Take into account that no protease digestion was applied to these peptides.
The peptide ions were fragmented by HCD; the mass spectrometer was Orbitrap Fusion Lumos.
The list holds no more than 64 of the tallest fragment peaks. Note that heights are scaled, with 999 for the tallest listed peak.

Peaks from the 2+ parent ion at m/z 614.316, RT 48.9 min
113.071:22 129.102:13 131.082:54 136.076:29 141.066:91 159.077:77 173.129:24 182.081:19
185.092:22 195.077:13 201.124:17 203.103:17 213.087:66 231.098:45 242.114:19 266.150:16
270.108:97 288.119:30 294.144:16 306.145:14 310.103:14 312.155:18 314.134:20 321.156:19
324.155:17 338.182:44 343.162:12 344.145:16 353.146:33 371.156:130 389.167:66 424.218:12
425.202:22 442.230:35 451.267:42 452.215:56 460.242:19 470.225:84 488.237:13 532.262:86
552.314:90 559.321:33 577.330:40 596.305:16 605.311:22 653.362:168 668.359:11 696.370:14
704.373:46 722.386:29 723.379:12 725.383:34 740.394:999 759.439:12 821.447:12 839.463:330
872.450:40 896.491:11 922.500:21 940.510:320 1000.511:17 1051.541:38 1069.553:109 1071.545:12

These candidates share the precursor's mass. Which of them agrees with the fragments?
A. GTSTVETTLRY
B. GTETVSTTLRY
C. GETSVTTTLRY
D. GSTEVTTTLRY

Answer: B

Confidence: high
Assignments: a2 = 131.082 | imm(Y) = 136.076 | b2-H2O = 141.066 | b2 = 159.077 | int TV-CO = 173.129 | y1 = 182.081 | int TT-H2O = 185.092 | int TV = 201.124 | int TT = 203.103 | int TE-H2O = 213.087 | int TE = 231.098 | b3-H2O = 270.108 | b3 = 288.119 | y2-NH3 = 321.156 | y2 = 338.182 | b4-H2O = 371.156 | b4 = 389.167 | y3 = 451.267 | a5 = 460.242 | b5-H2O = 470.225 | b5 = 488.237 | y4 = 552.314 | prec-H2O^2+ = 605.311 | y5 = 653.362 | y6-H2O = 722.386 | y6 = 740.394 | y7-H2O = 821.447 | y7 = 839.463 | y8-H2O = 922.500 | y8 = 940.510 | y9-H2O = 1051.541 | y9 = 1069.553